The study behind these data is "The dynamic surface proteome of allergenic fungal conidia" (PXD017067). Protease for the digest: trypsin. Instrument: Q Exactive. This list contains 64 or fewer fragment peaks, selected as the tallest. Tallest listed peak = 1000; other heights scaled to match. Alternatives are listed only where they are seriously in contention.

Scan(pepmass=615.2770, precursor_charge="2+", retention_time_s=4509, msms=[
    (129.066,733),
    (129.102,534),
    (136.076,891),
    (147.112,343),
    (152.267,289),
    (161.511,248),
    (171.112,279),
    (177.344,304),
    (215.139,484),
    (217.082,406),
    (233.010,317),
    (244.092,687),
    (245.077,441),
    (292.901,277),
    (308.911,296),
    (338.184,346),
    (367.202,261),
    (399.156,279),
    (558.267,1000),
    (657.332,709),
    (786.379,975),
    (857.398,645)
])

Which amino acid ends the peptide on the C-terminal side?
Arginine, symbol R.

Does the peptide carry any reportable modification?
None to report.

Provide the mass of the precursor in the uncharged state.
The neutral mass is 1228.539 Da, from (m/z − 1.00728) × 2.

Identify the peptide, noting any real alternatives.
GADEAEVGYYR, 0.99

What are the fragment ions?
558.267 (y4); 786.379 (y6); 136.076 (immonium Y); 129.066 (b2); 657.332 (y5); 244.092 (b3); 245.077 (internal DE); 217.082 (internal DE-CO); 338.184 (y2)

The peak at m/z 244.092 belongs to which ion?
It is b3 at m/z 244.092: the first 3 residues (GAD), charge 1+.

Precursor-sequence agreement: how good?
Compared with the calculated m/z (615.2753), the error amounts to +2.8 ppm.

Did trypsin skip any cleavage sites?
None were missed.

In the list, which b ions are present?
b2 and b3.